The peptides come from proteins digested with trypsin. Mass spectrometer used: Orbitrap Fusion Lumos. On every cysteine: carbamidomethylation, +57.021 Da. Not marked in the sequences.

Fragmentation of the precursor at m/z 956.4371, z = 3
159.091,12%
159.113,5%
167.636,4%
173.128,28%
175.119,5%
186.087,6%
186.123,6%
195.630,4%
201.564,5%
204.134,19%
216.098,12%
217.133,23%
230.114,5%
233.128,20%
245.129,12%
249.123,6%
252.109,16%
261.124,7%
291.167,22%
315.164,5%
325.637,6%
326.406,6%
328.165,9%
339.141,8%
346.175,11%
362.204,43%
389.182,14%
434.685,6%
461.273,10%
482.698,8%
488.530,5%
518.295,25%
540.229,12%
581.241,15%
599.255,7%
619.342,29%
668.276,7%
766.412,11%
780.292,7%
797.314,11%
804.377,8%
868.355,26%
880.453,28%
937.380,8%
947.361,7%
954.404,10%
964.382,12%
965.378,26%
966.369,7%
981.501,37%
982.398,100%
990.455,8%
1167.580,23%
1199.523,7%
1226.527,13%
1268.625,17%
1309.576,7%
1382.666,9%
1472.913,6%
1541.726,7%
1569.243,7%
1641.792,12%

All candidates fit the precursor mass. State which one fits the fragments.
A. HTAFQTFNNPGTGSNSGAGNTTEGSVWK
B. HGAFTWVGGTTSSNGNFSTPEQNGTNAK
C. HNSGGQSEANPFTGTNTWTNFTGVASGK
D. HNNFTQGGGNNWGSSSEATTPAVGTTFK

C fits best.

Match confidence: 99%
Peaks accounted for: 159.091 imm W; 186.087 int. GQ; 186.123 y2-H2O; 204.134 y2; 216.098 int. QS; 217.133 int. PF-CO; 245.129 int. PF; 249.123 int. FT; 252.109 b2; 291.167 y3; 315.164 int. GVAS; 325.637 b7-H2O^2; 328.165 int. PFT-H2O; 339.141 b3; 346.175 int. PFT; 362.204 y4; 389.182 int. TWT; 434.685 b9^2; 461.273 y5; 482.698 b10-H2O^2; 518.295 y6; 540.229 b11^2; 581.241 b6; 619.342 y7; 668.276 b7; 766.412 y8; 780.292 b8-NH3; 797.314 b8; 868.355 b9; 880.453 y9; 954.404 a10; 964.382 b10-H2O; 965.378 b10-NH3; 981.501 y10; 982.398 b10; 1167.580 y11; 1226.527 b12; 1268.625 y12; 1382.666 y13; 1641.792 y16